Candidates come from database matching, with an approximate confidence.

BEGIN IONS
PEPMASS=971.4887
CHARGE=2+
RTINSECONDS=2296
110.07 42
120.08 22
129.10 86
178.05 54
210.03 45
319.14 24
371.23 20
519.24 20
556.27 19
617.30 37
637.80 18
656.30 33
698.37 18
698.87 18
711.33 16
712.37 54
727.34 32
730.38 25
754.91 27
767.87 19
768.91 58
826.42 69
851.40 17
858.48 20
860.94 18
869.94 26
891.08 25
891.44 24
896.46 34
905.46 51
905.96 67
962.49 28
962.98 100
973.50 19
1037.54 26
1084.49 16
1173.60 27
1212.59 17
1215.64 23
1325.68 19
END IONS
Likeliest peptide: KLEMDLKDLEAHIDSAN
Estimated confidence: 99%
Modified residues: none
Molecular formula: C82H136N22O30S
Precursor mass error: +5.9 ppm
Source protein: Myosin-9 (MYH9, P35579)
Position in protein: 1614-1630
Residues the ladder does not order: K1-E3, M4-D5, L9-E10
Assignments:
ion	m/z
imm(H)	110.07
b3	371.23
y5	519.24
b5	617.30
y6	656.30
b12++	712.37
y7	727.34
b6	730.38
b13++	768.91
b14++	826.42
b7	858.48
b15-H2O++	860.94
b15++	869.94
b16-H2O++	896.46
b16++	905.46
b16++ M+1	905.96
precursor-H2O++	962.49
precursor-NH3++	962.98
b8	973.50
y10	1084.49
y11	1212.59
b10	1215.64
y12	1325.68

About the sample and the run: Source organism: Homo sapiens. Experimental condition: strain: HUVEC; material: endothelial cell lysate immunoprecipitate; treatment: VEGF; time: 60 min; method: nanoLC-MS/MS Q Exactive, label-free DDA. These are HCD spectra.